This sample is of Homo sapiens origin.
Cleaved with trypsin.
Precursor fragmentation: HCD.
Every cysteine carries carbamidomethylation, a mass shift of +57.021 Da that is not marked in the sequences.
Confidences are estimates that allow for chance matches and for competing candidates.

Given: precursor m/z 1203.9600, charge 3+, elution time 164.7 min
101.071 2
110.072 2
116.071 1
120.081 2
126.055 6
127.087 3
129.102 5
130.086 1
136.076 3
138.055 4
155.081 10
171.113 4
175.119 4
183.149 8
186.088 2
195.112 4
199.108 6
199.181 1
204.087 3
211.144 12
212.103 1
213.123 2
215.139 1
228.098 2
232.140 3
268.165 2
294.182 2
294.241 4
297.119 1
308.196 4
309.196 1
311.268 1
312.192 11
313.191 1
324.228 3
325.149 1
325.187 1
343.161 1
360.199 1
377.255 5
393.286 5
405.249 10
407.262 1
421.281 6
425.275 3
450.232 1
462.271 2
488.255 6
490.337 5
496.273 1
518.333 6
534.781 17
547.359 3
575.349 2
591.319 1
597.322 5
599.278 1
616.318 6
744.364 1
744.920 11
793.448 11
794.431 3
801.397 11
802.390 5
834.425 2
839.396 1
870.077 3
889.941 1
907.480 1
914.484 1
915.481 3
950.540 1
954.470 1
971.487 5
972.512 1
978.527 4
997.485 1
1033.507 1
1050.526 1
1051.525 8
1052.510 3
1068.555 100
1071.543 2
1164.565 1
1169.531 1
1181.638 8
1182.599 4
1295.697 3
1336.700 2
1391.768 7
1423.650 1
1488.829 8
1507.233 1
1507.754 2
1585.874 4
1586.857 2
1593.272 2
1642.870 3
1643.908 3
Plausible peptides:
1) TPLLGDGPRAPFNQEGQSTGPPPLIPGLGQQGAQGR as its M+1 isotope 90%
Modifications: none
Formula: C157H250N48O50
Theoretical neutral mass: 3607.8495 Da
Intensity explained: 76%
Protein: pre-mRNA 3' end processing protein WDR33 (WDR33, Q9C0J8)
Residues: 907-942
Organism: Homo sapiens
Observed mass: 3608.858 Da (M+1 peak)
Order not shown by the fragments: T1-P2, G5-D6, G7-A10, P11-N13, Q14-Q17, S18-T19, P23-L24, G32-A33
Fragment assignments: {"1068.555": "y11+", "534.781": "y11++", "211.144": "int PL", "744.920": "y15++", "312.192": "b3+", "793.448": "y16++", "801.397": "y8+", "405.249": "int PPPL", "155.081": "int GP", "1488.829": "y15+", "1051.525": "y11-NH3+", "183.149": "int PL-CO", "1181.638": "y12+", "1391.768": "y14+", "518.333": "int PPPLI", "199.108": "b2+", "421.281": "int PPLI", "616.318": "y6+", "488.255": "y5+", "971.487": "y10+", "597.322": "b6+", "171.113": "a2+", "308.196": "int PPL", "195.112": "int PP", "175.119": "y1+", "1585.874": "y16+", "978.527": "b10+", "1052.510": "b21-NH3++", "324.228": "int PLL", "127.087": "int GP-CO", "1642.870": "y17+", "425.275": "b4+", "232.140": "y2+", "915.481": "y9+ 13C", "268.165": "int IPG", "120.081": "imm F", "101.071": "imm Q", "294.182": "b3-H2O+", "186.088": "int GQ", "1336.700": "b13+", "360.199": "y3+", "907.480": "y19-NH3++", "591.319": "y12++", "950.540": "a10+", "914.484": "y9+", "496.273": "int PLLGD", "954.470": "y10-NH3+", "744.364": "y7+", "407.262": "b4-H2O+", "889.941": "b17++", "325.187": "int PGLG", "599.278": "y6-NH3+", "343.161": "int LGDG"}